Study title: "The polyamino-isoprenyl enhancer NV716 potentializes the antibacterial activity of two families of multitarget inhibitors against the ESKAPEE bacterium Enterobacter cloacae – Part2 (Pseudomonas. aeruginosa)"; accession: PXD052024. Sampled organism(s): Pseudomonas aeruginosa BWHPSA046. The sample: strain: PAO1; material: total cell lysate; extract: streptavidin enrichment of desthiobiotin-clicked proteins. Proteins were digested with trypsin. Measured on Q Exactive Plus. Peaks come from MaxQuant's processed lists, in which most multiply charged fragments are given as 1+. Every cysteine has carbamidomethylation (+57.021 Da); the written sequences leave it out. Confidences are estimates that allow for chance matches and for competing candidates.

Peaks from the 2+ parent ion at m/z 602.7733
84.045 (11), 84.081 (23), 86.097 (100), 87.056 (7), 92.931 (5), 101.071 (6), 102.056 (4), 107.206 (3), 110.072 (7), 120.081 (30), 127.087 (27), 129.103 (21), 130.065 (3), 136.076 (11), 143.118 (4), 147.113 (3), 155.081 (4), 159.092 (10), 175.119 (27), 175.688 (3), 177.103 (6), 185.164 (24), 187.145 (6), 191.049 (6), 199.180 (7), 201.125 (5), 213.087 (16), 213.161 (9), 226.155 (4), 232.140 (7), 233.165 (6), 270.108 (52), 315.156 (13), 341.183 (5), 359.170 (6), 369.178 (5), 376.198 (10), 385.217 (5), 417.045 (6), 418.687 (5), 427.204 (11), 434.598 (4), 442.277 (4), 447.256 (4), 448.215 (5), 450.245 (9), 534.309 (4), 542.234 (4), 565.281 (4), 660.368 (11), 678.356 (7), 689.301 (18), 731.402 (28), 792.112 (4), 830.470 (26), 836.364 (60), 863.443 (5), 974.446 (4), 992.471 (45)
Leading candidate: S[Formyl]PGVFFDHDR
Confidence: toss-up
Competing matches: [Formyl]-SPGVFFDHDR (long shot)
Protein match: DNA-directed RNA polymerase subunit beta (rpoB, Q51561)
Position in protein: 156-165
Protein's organism: Pseudomonas aeruginosa
Observed mass: 1203.532 Da
Annotated peaks for the leading candidate: 175.119 is y1+, 427.204 is y3+, 542.234 is y4+, 689.301 is y5+, 836.364 is y6+, 418.687 is y6++, 992.471 is y8+, 213.087 is b2+, 270.108 is b3+, 369.178 is b4+, 974.446 is y8-H2O+, 341.183 is a4+, 110.072 is imm(H), 120.081 is imm(F)